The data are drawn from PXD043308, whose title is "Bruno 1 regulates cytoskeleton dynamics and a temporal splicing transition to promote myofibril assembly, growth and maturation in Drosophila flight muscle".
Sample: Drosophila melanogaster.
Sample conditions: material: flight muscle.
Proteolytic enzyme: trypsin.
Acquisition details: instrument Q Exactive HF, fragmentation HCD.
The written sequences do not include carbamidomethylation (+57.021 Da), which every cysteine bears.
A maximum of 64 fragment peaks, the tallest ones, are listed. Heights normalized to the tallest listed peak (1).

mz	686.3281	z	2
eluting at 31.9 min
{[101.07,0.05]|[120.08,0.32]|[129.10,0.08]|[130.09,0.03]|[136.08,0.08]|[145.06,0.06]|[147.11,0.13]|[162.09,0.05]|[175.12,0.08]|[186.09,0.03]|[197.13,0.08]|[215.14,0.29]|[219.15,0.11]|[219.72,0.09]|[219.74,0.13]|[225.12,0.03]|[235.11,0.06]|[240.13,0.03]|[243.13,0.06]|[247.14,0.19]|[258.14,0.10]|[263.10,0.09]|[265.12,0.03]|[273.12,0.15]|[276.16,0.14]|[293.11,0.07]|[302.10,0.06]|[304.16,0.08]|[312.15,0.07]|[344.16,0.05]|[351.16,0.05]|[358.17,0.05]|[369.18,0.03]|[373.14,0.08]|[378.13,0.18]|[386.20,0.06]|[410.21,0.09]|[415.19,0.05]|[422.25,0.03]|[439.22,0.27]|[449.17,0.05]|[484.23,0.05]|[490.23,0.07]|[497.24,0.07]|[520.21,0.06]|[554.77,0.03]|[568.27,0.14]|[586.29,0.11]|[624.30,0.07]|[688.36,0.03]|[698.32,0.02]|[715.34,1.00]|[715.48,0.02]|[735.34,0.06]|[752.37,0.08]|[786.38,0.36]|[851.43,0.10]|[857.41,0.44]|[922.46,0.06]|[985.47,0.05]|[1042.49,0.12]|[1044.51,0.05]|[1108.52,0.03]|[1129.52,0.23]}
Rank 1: ELSGQAAPQGEER, probability 0.99
PTMs: none; Mass error: -0.7 ppm; Bonds covered: 9 of 12; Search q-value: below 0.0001; Protein match: Synaptic plasticity regulator PANTS (Dmel\CG15908, Q4QPU3); Protein positions: 138-150; Organism: Drosophila melanogaster; Residues whose order the peaks leave open: E1-L2, P8-Q9, G10-E11
Matched peaks: immonium Q at 101.07, int(SG) at 145.06, y1 at 175.12, int(GQ) at 186.09, a2 at 215.14, b2-H2O at 225.12, int(AAP) at 240.13, b2 at 243.13, int(LSG) at 258.14, int(SGQ) at 273.12, y2 at 304.16, b3-H2O at 312.15, int(SGQA) at 344.16, y6++ at 358.17, b4-H2O at 369.18, int(LSGQ) at 386.20, y3-H2O at 415.19, y9-H2O++ at 484.23, y4 at 490.23, b5-H2O at 497.24, b6-H2O at 568.27, b6 at 586.29, y6-NH3 at 698.32, y6 at 715.34, y7 at 786.38, y8 at 857.41, y9 at 985.47, y10 at 1042.49, y11 at 1129.52